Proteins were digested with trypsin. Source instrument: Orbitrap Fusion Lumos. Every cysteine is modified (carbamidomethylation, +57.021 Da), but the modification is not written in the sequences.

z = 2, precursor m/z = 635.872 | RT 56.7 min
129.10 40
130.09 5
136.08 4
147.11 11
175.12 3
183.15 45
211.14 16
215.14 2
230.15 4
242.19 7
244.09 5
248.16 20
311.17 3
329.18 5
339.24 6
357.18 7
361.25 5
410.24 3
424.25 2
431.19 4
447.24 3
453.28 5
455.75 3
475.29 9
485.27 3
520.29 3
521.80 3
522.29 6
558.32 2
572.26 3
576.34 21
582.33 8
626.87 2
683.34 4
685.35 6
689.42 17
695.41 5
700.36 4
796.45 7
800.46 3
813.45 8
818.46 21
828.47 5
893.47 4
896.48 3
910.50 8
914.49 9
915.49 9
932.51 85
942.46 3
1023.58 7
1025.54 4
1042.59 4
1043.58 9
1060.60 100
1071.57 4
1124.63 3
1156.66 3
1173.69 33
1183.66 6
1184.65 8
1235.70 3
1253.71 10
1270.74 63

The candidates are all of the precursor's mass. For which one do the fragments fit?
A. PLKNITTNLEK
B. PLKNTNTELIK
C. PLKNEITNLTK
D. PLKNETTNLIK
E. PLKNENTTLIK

Best fit: C

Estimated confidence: confident, 99%
Peak annotations: 1060.60: y9, 932.51: y8, 1270.74: precursor, 183.15: a2, 129.10: y1-H2O, 1173.69: y10, 576.34: y5, 818.46: y7, 248.16: y2, 689.42: y6, 211.14: b2, 147.11: y1, 1043.58: y9-NH3, 915.49: y8-NH3, 475.29: y4, 914.49: y8-H2O, 910.50: b8, 582.33: b5, 242.19: int LK, 1023.58: b9, 357.18: int NEI, 522.29: y9-NH3^2+, 339.24: b3, 695.41: b6, 329.18: int ITN, 130.09: y1-NH3, 453.28: b4, 244.09: int NE, 361.25: y3, 893.47: b8-NH3, 1042.59: y9-H2O, 230.15: y2-H2O, 1124.63: b10, 447.24: b8-NH3^2+, 485.27: int LKNE, 1156.66: y10-NH3, 521.80: y9-H2O^2+, 311.17: int ITN-H2O, 800.46: y7-H2O, 455.75: b8^2+, 626.87: precursor-H2O^2+, 558.32: y5-H2O, 215.14: int IT